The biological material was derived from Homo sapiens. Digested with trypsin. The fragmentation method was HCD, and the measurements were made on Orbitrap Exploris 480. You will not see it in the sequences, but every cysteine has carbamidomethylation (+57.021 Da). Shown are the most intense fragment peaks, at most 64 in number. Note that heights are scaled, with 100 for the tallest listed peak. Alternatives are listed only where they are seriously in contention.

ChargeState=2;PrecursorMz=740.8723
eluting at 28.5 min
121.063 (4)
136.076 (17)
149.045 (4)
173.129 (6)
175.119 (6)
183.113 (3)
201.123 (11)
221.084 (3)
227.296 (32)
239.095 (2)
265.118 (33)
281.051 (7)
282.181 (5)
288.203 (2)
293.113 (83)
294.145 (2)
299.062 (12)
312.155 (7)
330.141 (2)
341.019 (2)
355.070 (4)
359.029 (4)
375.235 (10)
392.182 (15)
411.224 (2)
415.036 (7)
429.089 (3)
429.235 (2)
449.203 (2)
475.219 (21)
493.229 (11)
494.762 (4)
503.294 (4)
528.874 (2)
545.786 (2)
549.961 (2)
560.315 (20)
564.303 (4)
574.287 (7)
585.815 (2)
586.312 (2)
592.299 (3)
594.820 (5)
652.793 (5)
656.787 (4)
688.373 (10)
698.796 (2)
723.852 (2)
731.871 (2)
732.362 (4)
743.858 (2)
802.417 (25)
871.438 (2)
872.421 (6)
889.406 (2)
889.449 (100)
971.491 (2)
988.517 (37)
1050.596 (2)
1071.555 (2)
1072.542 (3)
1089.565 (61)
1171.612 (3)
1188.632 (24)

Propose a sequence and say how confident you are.
YEVTVSNQGQSLR [very high]

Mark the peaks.
- imm(Y), 136.08
- int(VT-CO), 173.13
- y1+, 175.12
- int(VT-H2O), 183.11
- int(VT), 201.12
- a2+, 265.12
- y2+, 288.20
- b2+, 293.11
- int(SNQ), 330.14
- y3+, 375.24
- b3+, 392.18
- int(EVTV), 429.24
- b4-H2O+, 475.22
- b4+, 493.23
- y9++, 494.76
- y4+, 503.29
- y5+, 560.32
- a5+, 564.30
- b5-H2O+, 574.29
- y11-H2O++, 585.82
- y11-NH3++, 586.31
- b5+, 592.30
- y11++, 594.82
- y6+, 688.37
- precursor-H2O++, 731.87
- precursor-NH3++, 732.36
- y7+, 802.42
- y8-H2O+, 871.44
- y8-NH3+, 872.42
- y8+, 889.45
- y9-NH3+, 971.49
- y9+, 988.52
- y10-H2O+, 1071.56
- y10-NH3+, 1072.54
- y10+, 1089.57
- y11-NH3+, 1171.61
- y11+, 1188.63

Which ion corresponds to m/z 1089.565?
What appears at m/z 1089.565 is y10+, namely the last 10 residues (TVSNQGQSLR), charge 1+.

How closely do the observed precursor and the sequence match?
theoretical_mz=740.8732; error=-1.2 ppm.

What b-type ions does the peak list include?
b2, b3, b4 and b5.